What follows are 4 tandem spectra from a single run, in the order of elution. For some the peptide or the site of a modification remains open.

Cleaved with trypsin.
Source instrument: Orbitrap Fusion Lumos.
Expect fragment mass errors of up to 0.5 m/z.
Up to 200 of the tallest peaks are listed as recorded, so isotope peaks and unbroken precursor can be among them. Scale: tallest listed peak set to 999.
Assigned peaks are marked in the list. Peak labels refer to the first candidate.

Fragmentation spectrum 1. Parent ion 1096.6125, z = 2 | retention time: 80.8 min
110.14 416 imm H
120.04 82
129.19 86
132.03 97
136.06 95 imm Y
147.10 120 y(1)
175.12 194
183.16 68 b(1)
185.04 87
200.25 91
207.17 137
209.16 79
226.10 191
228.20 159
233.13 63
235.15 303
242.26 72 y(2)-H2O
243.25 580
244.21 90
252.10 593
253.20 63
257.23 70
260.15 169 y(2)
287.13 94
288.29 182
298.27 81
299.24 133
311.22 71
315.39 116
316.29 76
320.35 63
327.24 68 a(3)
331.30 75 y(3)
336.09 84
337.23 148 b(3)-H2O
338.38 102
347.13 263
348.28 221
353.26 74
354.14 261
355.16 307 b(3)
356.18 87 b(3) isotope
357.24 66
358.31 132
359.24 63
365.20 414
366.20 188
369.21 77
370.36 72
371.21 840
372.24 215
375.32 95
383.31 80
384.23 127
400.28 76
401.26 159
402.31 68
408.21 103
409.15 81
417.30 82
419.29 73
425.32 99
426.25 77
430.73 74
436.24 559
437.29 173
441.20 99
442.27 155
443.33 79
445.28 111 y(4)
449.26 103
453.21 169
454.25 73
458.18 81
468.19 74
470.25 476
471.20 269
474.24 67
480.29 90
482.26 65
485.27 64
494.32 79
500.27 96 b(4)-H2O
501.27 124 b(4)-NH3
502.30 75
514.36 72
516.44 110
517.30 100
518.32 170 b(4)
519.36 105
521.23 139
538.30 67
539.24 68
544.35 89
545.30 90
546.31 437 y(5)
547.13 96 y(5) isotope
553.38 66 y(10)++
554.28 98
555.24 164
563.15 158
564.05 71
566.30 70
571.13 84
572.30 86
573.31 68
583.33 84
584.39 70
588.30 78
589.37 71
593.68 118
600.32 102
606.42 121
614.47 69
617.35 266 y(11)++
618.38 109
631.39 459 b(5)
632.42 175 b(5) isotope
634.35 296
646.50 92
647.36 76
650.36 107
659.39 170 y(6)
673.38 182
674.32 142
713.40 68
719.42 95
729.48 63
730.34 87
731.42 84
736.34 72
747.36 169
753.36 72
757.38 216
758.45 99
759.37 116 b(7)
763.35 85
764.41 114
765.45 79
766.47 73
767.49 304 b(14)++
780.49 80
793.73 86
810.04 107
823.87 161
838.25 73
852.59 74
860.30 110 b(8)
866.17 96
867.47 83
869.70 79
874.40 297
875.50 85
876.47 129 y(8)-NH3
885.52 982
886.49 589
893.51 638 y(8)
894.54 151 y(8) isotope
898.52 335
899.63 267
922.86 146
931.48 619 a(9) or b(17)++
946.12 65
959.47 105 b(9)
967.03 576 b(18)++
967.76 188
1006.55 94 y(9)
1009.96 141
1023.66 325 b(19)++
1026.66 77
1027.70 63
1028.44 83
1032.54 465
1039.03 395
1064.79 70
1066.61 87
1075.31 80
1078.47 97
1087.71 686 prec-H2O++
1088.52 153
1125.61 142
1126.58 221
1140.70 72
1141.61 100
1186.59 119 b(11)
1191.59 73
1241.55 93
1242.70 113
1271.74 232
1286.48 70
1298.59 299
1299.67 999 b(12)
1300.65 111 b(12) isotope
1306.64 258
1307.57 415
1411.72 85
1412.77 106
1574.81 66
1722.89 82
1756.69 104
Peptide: [Delta:H(2)C(2)]-RGDYLGATVQVIPHITNAIK
How sure: more likely than not, 75%
Precursor neutral mass: 2191.210 Da

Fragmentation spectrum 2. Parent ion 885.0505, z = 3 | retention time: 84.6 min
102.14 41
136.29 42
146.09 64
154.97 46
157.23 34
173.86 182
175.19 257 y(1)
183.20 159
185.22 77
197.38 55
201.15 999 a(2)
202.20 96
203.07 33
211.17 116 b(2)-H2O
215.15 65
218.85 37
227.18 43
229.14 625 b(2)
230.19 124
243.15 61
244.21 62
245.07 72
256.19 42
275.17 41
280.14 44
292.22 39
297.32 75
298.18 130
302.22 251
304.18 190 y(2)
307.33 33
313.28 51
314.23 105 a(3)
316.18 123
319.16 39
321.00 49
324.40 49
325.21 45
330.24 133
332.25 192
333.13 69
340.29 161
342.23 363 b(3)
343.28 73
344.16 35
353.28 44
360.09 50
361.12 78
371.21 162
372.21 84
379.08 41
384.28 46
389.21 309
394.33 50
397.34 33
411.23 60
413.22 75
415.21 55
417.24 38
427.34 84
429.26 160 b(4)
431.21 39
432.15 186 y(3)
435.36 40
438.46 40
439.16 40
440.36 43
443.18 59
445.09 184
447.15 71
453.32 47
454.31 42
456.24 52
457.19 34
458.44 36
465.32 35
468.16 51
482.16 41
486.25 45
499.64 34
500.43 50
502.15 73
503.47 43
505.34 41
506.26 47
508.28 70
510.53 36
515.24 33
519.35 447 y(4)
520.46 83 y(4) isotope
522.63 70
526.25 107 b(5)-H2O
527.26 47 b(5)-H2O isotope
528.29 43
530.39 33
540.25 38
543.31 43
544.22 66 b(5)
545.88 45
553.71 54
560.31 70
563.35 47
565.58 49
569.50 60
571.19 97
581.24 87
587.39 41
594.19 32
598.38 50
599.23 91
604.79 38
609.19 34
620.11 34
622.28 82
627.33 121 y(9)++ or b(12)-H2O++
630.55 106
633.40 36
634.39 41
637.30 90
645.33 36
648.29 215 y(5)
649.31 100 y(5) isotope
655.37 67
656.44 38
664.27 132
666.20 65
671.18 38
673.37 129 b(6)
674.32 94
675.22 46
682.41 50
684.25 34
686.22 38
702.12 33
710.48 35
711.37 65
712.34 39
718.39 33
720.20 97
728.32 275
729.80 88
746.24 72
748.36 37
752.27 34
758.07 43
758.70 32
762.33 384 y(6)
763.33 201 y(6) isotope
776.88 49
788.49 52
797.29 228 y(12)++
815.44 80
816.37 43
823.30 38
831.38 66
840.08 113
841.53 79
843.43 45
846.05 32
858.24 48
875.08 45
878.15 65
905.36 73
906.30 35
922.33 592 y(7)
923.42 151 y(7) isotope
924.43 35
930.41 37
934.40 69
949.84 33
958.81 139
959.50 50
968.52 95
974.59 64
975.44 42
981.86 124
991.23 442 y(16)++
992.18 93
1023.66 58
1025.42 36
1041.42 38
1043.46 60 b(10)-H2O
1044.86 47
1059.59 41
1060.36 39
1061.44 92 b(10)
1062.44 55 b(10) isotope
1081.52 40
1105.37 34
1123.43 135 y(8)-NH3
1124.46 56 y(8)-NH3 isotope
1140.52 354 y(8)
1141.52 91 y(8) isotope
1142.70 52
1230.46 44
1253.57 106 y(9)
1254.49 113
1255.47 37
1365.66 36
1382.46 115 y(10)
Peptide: DILSDEPGM[Oxidation]SPLEIW[Dioxidation]C[Carbamidomethyl]NESQER
How sure: more likely than not, 80%
Other contenders: DILSDEP[Oxidation]GMSPLEIW[Dioxidation]C[Carbamidomethyl]NESQER, less likely, 10%
Same sequence; the site is what is uncertain.
Precursor neutral mass: 2652.130 Da

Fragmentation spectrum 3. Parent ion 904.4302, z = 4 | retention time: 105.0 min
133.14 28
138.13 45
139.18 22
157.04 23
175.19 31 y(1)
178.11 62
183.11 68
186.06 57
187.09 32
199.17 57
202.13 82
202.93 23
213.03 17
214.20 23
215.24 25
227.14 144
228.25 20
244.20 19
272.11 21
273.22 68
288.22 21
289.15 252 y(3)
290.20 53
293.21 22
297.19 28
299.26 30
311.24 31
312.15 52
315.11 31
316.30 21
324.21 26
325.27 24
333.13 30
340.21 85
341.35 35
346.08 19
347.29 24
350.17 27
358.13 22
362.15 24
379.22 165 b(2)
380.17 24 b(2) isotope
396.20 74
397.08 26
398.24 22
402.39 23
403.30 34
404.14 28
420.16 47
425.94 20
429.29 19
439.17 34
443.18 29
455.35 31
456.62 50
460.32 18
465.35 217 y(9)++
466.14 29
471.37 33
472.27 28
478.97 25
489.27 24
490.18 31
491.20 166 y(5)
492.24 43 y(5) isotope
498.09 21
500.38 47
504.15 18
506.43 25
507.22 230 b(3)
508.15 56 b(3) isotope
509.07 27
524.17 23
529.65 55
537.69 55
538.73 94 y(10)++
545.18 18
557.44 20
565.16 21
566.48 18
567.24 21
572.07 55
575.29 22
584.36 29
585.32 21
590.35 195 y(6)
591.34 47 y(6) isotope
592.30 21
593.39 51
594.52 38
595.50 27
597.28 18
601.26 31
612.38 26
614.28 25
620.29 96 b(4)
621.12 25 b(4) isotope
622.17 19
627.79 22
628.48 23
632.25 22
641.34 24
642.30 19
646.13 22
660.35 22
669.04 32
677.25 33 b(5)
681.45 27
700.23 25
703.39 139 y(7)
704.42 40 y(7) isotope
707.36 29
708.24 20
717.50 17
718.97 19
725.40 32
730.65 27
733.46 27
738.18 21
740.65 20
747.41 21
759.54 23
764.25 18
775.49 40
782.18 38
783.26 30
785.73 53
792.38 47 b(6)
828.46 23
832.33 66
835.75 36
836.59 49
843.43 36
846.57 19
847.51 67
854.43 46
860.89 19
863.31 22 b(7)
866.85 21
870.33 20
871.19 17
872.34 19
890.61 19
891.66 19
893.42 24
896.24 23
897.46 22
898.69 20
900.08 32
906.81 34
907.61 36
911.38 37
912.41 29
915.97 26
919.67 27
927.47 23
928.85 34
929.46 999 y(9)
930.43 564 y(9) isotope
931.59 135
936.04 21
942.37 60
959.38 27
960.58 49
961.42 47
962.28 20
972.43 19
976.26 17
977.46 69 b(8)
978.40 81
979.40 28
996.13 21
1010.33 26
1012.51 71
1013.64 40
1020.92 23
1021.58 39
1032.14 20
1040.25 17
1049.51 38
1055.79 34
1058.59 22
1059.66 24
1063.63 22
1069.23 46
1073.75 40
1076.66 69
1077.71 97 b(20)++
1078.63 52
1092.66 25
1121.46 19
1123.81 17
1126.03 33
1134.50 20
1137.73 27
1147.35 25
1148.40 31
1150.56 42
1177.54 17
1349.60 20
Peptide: C[Carbamidomethyl]W[Dioxidation]QLGDANPILFIHDVGAGGLSNAM[Oxidation]PELVSDGGR
How sure: highly likely, 90%
Calculated monoisotopic mass: 3613.6930 Da; Precursor neutral mass: 3613.692 Da

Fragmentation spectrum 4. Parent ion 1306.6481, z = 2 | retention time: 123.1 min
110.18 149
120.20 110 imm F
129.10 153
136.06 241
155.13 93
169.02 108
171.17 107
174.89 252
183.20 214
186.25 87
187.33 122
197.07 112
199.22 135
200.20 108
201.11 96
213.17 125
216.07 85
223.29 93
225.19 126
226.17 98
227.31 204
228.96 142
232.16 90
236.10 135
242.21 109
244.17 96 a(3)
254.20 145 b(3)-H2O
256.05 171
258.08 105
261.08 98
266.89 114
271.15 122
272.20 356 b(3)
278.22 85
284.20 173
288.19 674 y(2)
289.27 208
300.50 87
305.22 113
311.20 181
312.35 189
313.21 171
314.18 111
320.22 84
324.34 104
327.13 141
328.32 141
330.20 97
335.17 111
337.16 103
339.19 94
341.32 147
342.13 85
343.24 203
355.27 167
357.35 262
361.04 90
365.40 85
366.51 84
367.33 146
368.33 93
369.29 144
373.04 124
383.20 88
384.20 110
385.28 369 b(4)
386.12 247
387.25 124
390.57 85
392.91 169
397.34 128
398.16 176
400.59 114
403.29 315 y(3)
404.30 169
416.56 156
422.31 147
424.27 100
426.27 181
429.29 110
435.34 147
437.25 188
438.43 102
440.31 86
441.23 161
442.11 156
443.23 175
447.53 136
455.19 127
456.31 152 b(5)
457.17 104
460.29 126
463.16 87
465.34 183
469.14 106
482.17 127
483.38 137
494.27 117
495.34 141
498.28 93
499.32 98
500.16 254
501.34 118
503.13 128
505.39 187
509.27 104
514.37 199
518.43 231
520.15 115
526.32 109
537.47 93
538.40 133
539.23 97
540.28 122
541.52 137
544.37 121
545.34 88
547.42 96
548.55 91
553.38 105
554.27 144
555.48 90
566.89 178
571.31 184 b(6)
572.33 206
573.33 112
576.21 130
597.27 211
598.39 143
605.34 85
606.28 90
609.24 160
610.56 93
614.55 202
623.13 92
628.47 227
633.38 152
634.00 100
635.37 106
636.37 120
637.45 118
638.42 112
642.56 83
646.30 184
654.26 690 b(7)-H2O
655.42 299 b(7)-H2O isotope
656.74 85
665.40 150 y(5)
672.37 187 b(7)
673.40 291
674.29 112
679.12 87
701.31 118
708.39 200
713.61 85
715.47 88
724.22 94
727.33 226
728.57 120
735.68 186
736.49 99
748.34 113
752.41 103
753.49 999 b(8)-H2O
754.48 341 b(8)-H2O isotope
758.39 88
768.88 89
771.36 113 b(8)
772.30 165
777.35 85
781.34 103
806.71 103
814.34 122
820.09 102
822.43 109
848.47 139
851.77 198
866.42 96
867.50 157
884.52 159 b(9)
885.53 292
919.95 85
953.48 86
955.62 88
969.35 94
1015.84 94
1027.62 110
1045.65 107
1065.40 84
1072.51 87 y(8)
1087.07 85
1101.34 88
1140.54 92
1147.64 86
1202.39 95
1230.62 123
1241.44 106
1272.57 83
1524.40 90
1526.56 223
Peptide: [Acetyl]-ATGIADTVLFGPEPEFFLFDDIR
How sure: highly likely, 90%
Calculated monoisotopic mass: 2611.2846 Da; Precursor neutral mass: 2611.282 Da